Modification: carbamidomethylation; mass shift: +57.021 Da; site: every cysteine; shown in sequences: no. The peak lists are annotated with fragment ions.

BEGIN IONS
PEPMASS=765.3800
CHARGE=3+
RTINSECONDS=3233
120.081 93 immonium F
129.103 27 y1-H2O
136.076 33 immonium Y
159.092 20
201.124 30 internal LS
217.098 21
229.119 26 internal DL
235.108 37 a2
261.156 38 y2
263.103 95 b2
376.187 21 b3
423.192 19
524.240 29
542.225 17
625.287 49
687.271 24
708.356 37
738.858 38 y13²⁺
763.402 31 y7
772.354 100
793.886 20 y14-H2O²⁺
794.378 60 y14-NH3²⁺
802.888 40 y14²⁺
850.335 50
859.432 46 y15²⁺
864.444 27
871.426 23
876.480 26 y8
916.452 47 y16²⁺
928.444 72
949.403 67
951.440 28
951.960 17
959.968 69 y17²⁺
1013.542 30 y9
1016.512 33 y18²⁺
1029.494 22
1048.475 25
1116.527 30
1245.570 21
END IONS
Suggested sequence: FDLSNLQNN[+0.9840]YAHLTNSSINK - possible / FDLSNLQN[+0.9840]NYAHLTNSSINK - possible
The fragments leave the site open.
Source protein: Probable tubulin polyglutamylase TTLL2 (TTLL2, Q9BWV7)

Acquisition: Sample origin: Homo sapiens. Proteins were subjected to digestion with trypsin. Method used for fragmentation: HCD.